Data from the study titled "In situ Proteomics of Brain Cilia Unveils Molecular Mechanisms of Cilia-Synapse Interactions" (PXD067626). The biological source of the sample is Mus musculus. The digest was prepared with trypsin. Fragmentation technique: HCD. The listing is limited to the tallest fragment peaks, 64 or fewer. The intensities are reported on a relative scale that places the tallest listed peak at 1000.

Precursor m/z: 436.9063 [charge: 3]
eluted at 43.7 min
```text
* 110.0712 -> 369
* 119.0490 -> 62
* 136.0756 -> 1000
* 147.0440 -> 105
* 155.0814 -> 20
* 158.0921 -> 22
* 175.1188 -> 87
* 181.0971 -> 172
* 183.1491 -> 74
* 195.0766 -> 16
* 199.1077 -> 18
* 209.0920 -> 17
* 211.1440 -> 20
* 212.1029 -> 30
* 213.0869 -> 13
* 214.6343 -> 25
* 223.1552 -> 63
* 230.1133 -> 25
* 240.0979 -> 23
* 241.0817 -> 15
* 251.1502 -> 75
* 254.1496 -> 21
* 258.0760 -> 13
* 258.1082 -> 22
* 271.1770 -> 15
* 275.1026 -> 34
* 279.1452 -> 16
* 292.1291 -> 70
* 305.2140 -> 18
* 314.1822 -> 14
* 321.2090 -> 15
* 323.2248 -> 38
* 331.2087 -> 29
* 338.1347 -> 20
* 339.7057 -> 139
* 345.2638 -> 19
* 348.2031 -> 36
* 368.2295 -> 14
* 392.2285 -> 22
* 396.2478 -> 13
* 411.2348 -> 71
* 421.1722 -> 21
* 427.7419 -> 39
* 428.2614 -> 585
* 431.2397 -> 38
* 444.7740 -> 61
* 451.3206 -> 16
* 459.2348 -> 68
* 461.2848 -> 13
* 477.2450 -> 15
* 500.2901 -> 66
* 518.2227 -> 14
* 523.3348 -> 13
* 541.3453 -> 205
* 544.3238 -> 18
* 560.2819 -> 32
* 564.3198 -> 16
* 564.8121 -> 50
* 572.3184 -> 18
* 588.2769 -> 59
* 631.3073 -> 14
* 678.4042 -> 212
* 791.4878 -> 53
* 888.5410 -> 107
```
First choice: [+304.2071]-HVHLDNNR - 65%; alternatively anything else - 35%
Measured neutral mass: 1307.697 Da
Peak assignments:
m/z 110.0712: imm H
m/z 158.0921: y(1)-NH3+
m/z 175.1188: y(1)+
m/z 271.1770: b(2)++
m/z 305.2140: intact tag
m/z 339.7057: b(3)++
m/z 396.2478: b(4)++
m/z 431.2397: p-NH3+++
m/z 523.3348: b(2)-H2O+
m/z 541.3453: b(2)+
m/z 678.4042: b(3)+
m/z 791.4878: b(4)+